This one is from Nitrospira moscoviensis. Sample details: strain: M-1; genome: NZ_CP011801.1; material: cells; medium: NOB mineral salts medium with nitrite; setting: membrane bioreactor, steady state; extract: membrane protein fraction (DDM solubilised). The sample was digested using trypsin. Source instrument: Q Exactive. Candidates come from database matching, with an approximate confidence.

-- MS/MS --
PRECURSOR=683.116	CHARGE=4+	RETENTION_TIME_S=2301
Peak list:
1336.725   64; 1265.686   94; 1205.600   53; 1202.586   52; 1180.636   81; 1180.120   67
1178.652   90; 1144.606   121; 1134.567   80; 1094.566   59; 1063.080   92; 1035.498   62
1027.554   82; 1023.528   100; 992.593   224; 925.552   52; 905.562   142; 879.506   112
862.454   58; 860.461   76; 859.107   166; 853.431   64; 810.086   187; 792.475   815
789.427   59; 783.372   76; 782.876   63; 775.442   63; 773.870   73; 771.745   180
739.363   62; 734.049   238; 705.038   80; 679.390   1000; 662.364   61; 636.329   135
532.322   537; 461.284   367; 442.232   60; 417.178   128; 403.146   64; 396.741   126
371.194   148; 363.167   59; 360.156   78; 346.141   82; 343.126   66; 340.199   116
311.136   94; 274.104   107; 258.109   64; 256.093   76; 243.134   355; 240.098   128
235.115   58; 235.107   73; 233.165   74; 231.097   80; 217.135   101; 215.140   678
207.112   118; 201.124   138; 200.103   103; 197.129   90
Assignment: LEQAYAFVRDTVASGESILFAGTKR, probability 0.99
PTMs: none
Formula: C122H193N33O38
Explained intensity: 67%
Backbone bonds with an ion: 14 of 24
Protein match: Small ribosomal subunit protein uS2 (rpsB, A0A0K2GB56)
Position in protein: 50-74
Precursor neutral mass: 2728.435 Da
Order not shown by the fragments: L1-E2, F7-V12, G15-E16, G22-R25
Peak assignments:
  200.103 QA internal
  201.124 TV internal
  207.112 AY-28 internal
  215.140 a2
  235.107 AY internal
  240.098 EQ-18 internal
  243.134 b2
  256.093 SGE-18 internal
  258.109 EQ internal
  274.104 SGE internal
  340.199 y6^2+
  363.167 QAY internal
  371.194 b3
  396.741 y7^2+
  442.232 b4
  461.284 y4
  532.322 y5
  662.364 y6-17
  679.390 y6
  775.442 y7-17
  792.475 y7
  905.562 y8
  992.593 y9
  1027.554 y19^2+
  1063.080 y20^2+
  1144.606 y21^2+
  1178.652 y11
  1180.120 y22^2+
  1205.600 b23-17^2+
  1265.686 y12
  1336.725 y13